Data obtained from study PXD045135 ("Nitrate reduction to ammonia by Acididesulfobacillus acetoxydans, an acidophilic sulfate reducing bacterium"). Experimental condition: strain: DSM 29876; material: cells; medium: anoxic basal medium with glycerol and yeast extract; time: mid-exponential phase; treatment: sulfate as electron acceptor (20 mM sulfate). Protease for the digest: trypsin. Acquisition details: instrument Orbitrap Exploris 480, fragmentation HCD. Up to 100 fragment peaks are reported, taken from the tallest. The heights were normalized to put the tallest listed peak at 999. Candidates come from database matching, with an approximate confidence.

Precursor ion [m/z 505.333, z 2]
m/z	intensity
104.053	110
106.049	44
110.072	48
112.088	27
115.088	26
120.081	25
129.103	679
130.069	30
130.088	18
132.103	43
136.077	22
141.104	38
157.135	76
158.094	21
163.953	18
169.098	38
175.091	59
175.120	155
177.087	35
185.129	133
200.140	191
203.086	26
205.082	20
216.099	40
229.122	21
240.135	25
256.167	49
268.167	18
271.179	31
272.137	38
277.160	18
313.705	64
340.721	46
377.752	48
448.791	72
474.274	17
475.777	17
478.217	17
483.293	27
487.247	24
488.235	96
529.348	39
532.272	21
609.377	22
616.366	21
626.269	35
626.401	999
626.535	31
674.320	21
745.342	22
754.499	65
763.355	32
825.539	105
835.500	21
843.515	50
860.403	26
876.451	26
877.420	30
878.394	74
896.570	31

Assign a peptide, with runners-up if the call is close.
  LAAKPAVALR: 99%

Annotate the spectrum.
175.120 → y1
529.348 → y5
626.401 → y6
313.705 → y6^2
754.499 → y7
377.752 → y7^2
825.539 → y8
896.570 → y9
448.791 → y9^2
185.129 → b2
256.167 → b3
158.094 → y1-17
271.179 → y2-17
609.377 → y6-17
268.167 → b6-17^2
157.135 → a2
141.104 → internal PA-28
169.098 → internal PA
200.140 → internal AK
112.088 → imm(R-17)

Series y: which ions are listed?
y1, y5, y6, y7, y8 and y9.

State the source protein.
short-chain-enoyl-CoA hydratase (DEACI_1774, A0A8S0WXR9), residues 198 to 207.

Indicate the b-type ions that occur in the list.
b2 and b3.

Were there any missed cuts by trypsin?
Zero.